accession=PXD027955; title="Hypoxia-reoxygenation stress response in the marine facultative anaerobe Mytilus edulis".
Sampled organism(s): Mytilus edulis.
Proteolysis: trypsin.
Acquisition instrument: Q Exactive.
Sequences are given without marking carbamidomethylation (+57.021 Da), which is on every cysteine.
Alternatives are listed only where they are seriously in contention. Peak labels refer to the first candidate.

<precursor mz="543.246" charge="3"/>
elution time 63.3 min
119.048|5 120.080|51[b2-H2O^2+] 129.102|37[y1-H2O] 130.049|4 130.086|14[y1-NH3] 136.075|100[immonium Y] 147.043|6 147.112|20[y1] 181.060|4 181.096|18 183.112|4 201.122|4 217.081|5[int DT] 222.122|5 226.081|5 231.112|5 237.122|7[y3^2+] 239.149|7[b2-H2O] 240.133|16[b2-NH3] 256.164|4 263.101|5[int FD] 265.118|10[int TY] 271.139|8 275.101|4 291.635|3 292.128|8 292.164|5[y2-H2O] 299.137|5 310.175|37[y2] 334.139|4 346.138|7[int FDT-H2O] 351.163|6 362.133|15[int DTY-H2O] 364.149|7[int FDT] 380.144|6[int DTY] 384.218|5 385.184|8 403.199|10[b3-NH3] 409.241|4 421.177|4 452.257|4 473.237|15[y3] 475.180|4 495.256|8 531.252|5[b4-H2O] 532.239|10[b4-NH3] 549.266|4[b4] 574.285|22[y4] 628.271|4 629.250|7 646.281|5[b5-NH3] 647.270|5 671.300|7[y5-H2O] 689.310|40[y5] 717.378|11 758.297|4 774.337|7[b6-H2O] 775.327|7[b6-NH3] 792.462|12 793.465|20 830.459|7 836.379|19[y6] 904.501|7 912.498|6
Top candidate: QKYENEFDTYYK (secure)
Chemical formula: C75H102N16O25; Calculated mass: 1626.7202 Da; Cleavages seen: 7 of 11; Residues the ladder does not order: Q1-E4, N5-E6